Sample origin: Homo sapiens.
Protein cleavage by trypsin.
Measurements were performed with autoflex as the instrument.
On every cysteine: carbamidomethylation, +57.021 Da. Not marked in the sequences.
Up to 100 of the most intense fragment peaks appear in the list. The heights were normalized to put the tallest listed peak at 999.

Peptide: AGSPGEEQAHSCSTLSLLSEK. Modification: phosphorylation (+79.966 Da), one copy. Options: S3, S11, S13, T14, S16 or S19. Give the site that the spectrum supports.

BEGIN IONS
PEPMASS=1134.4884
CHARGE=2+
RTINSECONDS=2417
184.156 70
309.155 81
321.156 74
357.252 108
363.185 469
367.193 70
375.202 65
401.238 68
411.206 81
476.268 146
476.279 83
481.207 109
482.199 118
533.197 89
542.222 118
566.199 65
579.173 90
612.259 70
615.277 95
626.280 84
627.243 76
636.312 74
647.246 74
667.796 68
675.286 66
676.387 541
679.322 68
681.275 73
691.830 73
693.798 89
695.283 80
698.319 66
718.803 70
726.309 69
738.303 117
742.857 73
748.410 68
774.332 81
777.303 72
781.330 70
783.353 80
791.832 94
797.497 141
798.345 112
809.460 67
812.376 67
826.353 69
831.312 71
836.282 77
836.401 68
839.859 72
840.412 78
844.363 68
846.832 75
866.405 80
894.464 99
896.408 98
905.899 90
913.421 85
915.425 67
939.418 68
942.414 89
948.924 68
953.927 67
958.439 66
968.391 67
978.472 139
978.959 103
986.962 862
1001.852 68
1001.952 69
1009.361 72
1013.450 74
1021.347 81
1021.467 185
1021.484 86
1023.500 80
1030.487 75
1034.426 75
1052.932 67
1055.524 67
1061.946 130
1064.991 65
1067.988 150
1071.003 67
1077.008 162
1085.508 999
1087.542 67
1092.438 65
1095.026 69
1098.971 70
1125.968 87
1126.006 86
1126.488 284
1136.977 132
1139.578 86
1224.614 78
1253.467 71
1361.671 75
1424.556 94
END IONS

The modification is on S3: AGS(+79.97)PGEEQAHSCSTLSLLSEK. b6 at 579.173, y18(2+) at 986.962 and y11 at 1224.614 can be matched with the modification on S3, but not with it on S11. b6 at 579.173, y18(2+) at 986.962 and y11 at 1224.614 can be explained by S3 but not by S13. The assignment to S3 agrees with b6 at 579.173, y18(2+) at 986.962 and y11 at 1224.614, while the assignment to T14 does not.

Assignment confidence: 0.99
Peaks accounted for: 363.185: y3, 476.268: y4, 676.387: y6, 1224.614: y11, 1361.671: y12, 986.962: y18(2+), 1098.971: y20(2+), 579.173: b6, 836.282: b8, 566.199: b11(2+), 836.401: y15-18(2+), 978.472: y18-17(2+), 1021.484: y19-98(2+), 1061.946: y19-17(2+), 481.207: b6-98, 738.303: b8-98, 831.312: b16-18(2+), 1052.932: b20-17(2+), 1085.508: prec-98(2+), 1125.968: prec-17(2+), 401.238: internal SLLS, 612.259: internal PGEEQA